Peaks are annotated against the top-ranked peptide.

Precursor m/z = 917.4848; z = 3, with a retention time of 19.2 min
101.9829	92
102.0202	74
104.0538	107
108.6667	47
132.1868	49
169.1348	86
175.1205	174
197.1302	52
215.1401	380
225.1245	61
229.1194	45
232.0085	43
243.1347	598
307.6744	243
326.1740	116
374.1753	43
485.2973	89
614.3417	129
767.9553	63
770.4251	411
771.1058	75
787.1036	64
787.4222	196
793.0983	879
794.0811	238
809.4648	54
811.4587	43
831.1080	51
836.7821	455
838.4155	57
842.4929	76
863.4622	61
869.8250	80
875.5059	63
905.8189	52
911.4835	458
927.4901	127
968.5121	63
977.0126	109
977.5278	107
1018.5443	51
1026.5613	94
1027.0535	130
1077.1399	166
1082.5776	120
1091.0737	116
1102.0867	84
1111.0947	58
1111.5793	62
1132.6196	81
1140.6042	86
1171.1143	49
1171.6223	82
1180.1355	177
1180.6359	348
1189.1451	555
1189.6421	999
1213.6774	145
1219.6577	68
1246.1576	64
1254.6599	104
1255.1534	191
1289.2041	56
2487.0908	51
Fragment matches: 1189.64 y22++ M+1, 793.10 y22+++, 243.13 b2+, 1189.15 y22++, 911.48 parent-H2O+++, 836.78 y23+++, 770.43 y14++, 215.14 a2+, 1180.64 y22-NH3++, 307.67 y5++, 1255.15 y23++ M+1, 1180.14 y22-H2O++, 175.12 y1+, 614.34 y5+, 927.49 y17++, 1082.58 y20-NH3++, 1091.07 y20++, 326.17 internal PVE, 977.01 y18++, 104.05 imm. M, 1254.66 y23++, 1026.56 y19++, 485.30 y4+, 169.13 internal PV-CO, 1140.60 y21++, 1246.16 y23-NH3++, 968.51 y18-NH3++, 225.12 b2-H2O+, 863.46 y16++, 838.42 b16-H2O++, 197.13 internal PV, 229.12 internal VE, 374.18 b3+
Proposed peptide: EIMPVEVVQADGTRAPVKTDEGPRR
Confidence: secure, 99%
Alternative assignments: none
PTMs: none
Mass error: +5.3 ppm
Matched intensity: 75%
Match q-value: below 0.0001
Precursor neutral mass: 2749.433 Da
Residues the ladder does not order: E1-I2, A10-D11, G12-D20, G22-R24

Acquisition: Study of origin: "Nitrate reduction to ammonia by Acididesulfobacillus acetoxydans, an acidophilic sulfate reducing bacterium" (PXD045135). Sample from Acididesulfobacillus acetoxydans. The sample: strain: DSM 29876; material: cells; medium: anoxic basal medium with glycerol and yeast extract; time: mid-exponential phase; treatment: sulfate as electron acceptor (20 mM sulfate). The proteins were cleaved with trypsin. The mass spectrometer used was Orbitrap Exploris 480, with HCD as the fragmentation method.